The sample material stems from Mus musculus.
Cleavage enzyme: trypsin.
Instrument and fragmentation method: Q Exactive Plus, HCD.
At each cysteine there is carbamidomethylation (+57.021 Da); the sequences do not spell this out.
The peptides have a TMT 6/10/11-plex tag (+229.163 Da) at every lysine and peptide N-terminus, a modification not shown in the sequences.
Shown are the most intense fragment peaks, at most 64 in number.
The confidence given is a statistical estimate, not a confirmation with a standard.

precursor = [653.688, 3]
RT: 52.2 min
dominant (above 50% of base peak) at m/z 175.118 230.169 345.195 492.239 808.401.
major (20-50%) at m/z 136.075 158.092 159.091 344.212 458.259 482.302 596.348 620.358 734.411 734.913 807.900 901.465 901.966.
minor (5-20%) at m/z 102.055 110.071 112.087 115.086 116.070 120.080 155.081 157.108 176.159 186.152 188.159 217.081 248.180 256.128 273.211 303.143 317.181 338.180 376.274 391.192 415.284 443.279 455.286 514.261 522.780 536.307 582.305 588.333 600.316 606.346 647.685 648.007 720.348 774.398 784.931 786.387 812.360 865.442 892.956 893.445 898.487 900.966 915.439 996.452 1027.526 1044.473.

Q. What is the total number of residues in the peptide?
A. The peptide is 12 residues long.

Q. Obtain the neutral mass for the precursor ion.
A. 1958.042 Da; that is (m/z − 1.00728) times 3.

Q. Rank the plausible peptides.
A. NVYKFELDTSER
Probability: 0.99

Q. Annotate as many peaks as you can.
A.
immonium E 102.055
immonium R-NH3 112.087
immonium F 120.080
immonium Y 136.075
y(1)-H2O 157.108
y(1)-NH3 158.092
y(1) 175.118
cleaved tag 230.169
b(1) 344.212
y(3) 391.192
a(2) 415.284
b(2) 443.279
b(4)(2+) 482.302
y(4) 492.239
b(3)-H2O 588.333
b(3) 606.346
b(6)(2+) 620.358
parent-H2O(3+) 647.685
parent-NH3(3+) 648.007
y(6) 720.348
b(8)(2+) 734.411
b(8)(2+) iso1 734.913
b(9)(2+) 784.931
y(8) 996.452

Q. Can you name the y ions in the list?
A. y1, y3, y4, y6 and y8.